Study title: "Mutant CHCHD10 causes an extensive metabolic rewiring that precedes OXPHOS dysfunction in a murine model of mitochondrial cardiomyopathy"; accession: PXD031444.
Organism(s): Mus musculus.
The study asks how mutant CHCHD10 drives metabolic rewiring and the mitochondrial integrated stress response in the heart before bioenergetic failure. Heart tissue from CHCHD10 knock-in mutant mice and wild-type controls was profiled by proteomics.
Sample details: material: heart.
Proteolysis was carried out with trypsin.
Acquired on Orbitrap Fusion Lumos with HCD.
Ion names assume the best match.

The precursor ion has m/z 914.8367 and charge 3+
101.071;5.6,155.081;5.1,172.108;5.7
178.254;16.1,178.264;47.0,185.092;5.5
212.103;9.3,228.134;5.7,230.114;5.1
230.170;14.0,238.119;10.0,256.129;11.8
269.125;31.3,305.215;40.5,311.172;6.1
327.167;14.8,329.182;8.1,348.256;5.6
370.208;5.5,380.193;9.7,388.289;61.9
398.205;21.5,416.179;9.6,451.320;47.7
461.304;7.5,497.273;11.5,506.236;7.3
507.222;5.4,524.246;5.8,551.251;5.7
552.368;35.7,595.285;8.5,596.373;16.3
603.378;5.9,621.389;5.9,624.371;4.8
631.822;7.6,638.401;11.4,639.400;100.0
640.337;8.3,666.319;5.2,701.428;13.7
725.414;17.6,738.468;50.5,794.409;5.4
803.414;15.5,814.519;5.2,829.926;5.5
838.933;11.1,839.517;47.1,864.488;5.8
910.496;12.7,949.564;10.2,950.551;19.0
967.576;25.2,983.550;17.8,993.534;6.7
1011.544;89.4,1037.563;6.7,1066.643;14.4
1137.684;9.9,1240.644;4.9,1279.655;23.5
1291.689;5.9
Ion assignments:
101.071: imm(Q)
155.081: internal PG
185.092: internal PS
212.103: internal NP
228.134: internal VQ
230.114: internal QT
238.119: internal PSA-18
256.129: internal PSA
269.125: b3-18
305.215: cleaved tag
311.172: internal VQT-18
327.167: internal PSAA
329.182: internal VQT
370.208: internal AAVQ
398.205: internal PSAAA
416.179: b4
451.320: y1
497.273: b6-18^2
524.246: internal PGNPSA
552.368: y2
596.373: internal YK[TMTpro]
621.389: y3-18
631.822: b9-17^2
639.400: y3
640.337: b9^2
701.428: internal K[TMTpro]PGN
725.414: internal EYK[TMTpro]
738.468: y4
794.409: b13-18^2
803.414: b13^2
829.926: b14-18^2
838.933: b14^2
839.517: y5
949.564: y6-18
950.551: y6-17
967.576: y6
983.550: a6
993.534: b6-18
1011.544: b6
1066.643: y7
1137.684: y8
1279.655: b9
Top hit: TGQEYK[TMTpro]PGNPSAAAVQTVSTK[TMTpro]
Estimated confidence: 98%
Not ruled out: none in contention
Modifications: a TMTpro tag on K6 and a TMTpro tag on K21 | Formula: C107[13C]14H198N28[15N]4O39 | Mass error: +1.4 ppm | Backbone bonds with an ion: 11 of 20 | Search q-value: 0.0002 | Order not fixed by the main ion series: T1-E4, Y5-K6, P7-N9, P10-A13